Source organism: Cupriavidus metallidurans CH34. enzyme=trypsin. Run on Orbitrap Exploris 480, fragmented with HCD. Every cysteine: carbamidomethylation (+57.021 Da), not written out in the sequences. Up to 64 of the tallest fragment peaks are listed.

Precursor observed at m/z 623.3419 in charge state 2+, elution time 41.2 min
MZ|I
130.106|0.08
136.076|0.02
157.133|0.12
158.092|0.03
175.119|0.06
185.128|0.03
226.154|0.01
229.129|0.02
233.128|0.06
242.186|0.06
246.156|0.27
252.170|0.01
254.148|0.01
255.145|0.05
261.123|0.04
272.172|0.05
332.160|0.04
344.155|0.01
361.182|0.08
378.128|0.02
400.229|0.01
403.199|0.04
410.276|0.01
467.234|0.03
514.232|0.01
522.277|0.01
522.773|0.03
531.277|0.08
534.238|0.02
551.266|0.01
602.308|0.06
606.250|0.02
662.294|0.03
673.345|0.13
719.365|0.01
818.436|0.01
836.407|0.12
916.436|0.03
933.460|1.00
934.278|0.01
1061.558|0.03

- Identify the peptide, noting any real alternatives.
  1. ALKPYAAMQPR (confident, 99%)

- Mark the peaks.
  y(1)+ (175.119) | y(2)+ (272.172) | y(3)+ (400.229) | y(5)+ (602.308) | y(6)+ (673.345) | y(7)+ (836.407) | y(8)+ (933.460) | y(8)++ (467.234) | y(9)+ (1061.558) | b(2)+ (185.128) | b(4)+ (410.276) | y(1)-NH3+ (158.092) | y(2)-NH3+ (255.145) | y(8)-NH3+ (916.436) | y(9)-NH3++ (522.773) | a(2)+ (157.133) | internal KP (226.154) | internal PY-CO (233.128) | internal LK (242.186) | internal PY (261.123) | internal PYA (332.160) | internal PYAA (403.199) | internal PYAAM (534.238) | internal PYAAMQ (662.294) | imm(Y) (136.076)

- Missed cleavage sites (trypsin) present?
  None present.

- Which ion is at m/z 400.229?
  At m/z 400.229 the ion is y(3)+, which denotes the last 3 residues (QPR), charge 1+.

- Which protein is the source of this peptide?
  Extra-cytoplasmic Solute Receptor (bug, Q1LS60), residues 219 to 229.